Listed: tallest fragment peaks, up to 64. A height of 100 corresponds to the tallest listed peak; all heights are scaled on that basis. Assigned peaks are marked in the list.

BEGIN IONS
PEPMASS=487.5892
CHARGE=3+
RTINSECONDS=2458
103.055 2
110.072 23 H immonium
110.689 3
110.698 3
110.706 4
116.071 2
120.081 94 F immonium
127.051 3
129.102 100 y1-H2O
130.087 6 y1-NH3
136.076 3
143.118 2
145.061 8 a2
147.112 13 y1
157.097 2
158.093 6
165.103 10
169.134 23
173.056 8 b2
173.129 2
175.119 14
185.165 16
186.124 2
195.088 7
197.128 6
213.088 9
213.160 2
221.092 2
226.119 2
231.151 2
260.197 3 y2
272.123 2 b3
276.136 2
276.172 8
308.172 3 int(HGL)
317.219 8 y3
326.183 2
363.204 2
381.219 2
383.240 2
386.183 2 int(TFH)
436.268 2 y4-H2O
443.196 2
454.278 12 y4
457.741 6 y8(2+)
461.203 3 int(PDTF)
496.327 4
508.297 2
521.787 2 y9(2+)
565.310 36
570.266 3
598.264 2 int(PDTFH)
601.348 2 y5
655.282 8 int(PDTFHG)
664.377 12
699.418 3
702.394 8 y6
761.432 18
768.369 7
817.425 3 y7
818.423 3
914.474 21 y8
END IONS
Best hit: DGVFKPDTFHGLK - confident, 99%
Mods: none
Elemental formula: C68H101N17O19
Precursor mass error: -0.1 ppm
Bond coverage: 11 of 12
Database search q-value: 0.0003
Protein match: Prolargin (PRELP, P51888)
Location: 209-221
Species: Homo sapiens
Specificity: one end was not made by the enzyme
Residues whose order the peaks leave open: D1-G2

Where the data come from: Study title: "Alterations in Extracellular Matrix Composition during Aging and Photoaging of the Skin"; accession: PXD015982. The sample material stems from Homo sapiens. Cryo-milled skin was extracted step-wise into a cellular fraction (NaCl/CHAPS), a soluble ECM fraction (chaotrope) and an insoluble ECM fraction (CNBr digest). Each fraction was digested by FASP with trypsin and analysed by nanoLC C18 120-min gradient on an LTQ Orbitrap Velos with top-20 CID. Sample conditions: material: skin, forearm (sun-exposed); extract: cellular fraction (NaCl/CHAPS). Proteins were cut into peptides with trypsin. Which instrument? LTQ Orbitrap Velos.